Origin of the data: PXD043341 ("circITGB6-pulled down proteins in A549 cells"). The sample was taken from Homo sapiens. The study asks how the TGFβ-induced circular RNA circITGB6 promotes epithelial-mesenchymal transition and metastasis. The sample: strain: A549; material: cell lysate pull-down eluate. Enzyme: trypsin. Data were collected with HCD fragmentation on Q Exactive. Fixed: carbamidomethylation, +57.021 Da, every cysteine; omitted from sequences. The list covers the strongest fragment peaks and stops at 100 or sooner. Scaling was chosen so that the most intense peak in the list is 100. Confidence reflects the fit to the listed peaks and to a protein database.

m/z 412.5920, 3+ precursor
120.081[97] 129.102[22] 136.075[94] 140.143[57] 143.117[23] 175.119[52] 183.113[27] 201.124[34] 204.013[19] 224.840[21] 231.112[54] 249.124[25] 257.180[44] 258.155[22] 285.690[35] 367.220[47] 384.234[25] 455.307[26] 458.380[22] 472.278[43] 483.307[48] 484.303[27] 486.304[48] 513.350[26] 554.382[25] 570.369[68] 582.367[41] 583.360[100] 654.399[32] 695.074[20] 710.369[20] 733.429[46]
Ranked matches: {"RVAGVVAPTLPR": "very high"}
PTMs: none
Molecular formula: C55H98N18O14
Theoretical neutral mass: 1234.7510 Da
Error: +2.6 ppm
Share of listed intensity explained: 46%
Cleavages seen: 6 of 11
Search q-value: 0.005
Protein: ATP-dependent DNA helicase Q1 (RECQL, P46063)
Residues: 528-539
Observed mass: 1234.754 Da
Specificity: one end was not made by the enzyme
Assignments: 175.119: y1; 486.304: y4; 583.360: y5; 654.399: y6; 384.234: b4; 483.307: b5; 582.367: b6; 120.081: b2-NH3^2+; 733.429: b8-NH3; 367.220: b8-NH3^2+; 455.307: a5; 554.382: a6